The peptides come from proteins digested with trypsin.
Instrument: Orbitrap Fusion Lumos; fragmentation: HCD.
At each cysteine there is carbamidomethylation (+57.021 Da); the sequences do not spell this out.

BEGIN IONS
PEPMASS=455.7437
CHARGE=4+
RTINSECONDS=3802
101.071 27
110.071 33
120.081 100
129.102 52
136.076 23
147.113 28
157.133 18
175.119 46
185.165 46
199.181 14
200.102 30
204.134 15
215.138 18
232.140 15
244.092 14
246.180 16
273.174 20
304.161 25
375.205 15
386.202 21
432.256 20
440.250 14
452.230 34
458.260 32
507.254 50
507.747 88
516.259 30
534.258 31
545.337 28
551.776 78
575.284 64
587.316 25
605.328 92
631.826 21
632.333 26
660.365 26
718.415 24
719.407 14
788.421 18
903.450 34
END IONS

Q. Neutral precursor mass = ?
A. The m/z less the proton mass (1.00728), all multiplied by 4, is 1818.946 Da.

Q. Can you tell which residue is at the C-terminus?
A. R, that is, arginine.

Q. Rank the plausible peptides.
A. KLESFLAQDQDLKER (99%)

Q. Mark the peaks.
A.
* 101.07 = Imm-Q
* 120.08 = Imm-F
* 175.12 = y1
* 200.10 = int. AQ
* 244.09 = int. QD
* 273.17 = y4^2+
* 304.16 = y2
* 386.20 = y6-NH3^2+
* 432.26 = y3
* 440.25 = b4-H2O
* 452.23 = y7^2+
* 458.26 = b4
* 507.25 = y8-H2O^2+
* 507.75 = y8-NH3^2+
* 516.26 = y8^2+
* 545.34 = y4
* 551.78 = y9^2+
* 587.32 = b5-H2O
* 605.33 = b5
* 660.37 = y5
* 718.42 = b6
* 788.42 = y6
* 903.45 = y7

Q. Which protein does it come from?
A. Probable ATP-dependent RNA helicase DDX10 (Ddx10, Q80Y44), residues 454 to 468.

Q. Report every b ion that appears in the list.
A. b4, b5 and b6.